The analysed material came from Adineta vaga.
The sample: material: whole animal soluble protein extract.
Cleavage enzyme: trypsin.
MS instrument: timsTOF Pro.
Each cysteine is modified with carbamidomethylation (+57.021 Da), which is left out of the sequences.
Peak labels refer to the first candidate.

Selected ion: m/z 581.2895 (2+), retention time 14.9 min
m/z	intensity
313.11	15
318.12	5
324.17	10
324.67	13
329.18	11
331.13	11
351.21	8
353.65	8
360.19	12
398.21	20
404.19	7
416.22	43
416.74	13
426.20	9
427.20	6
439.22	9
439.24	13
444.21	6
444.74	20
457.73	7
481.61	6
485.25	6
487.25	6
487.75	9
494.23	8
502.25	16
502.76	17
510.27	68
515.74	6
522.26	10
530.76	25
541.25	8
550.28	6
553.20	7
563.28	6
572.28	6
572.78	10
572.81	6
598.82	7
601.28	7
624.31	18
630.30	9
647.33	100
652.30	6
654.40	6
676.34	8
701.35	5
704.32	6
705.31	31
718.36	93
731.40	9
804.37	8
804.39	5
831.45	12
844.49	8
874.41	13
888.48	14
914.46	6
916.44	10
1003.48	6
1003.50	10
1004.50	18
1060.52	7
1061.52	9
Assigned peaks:
m/z 313.11: b4-H2O
m/z 324.17: y5++
m/z 331.13: b4
m/z 416.22: y7++
m/z 426.20: b5-H2O
m/z 439.24: y3
m/z 444.21: b5
m/z 444.74: y8++
m/z 494.23: b10++
m/z 502.25: y9++
m/z 510.27: y4
m/z 530.76: y10++
m/z 572.28: parent-H2O++
m/z 624.31: a7
m/z 630.30: y5-NH3
m/z 647.33: y5
m/z 652.30: b7
m/z 701.35: y6-NH3
m/z 718.36: y6
m/z 831.45: y7
m/z 888.48: y8
m/z 1003.50: y9
m/z 1060.52: y10
m/z 1061.52: y10 13C
Suggested sequence: TGN[Deamidated]GLAHAYTR (0.99)
Backbone bonds with an ion: 9 of 10 | Precursor neutral mass: 1160.564 Da | Stretches of unproven order: Y9-T10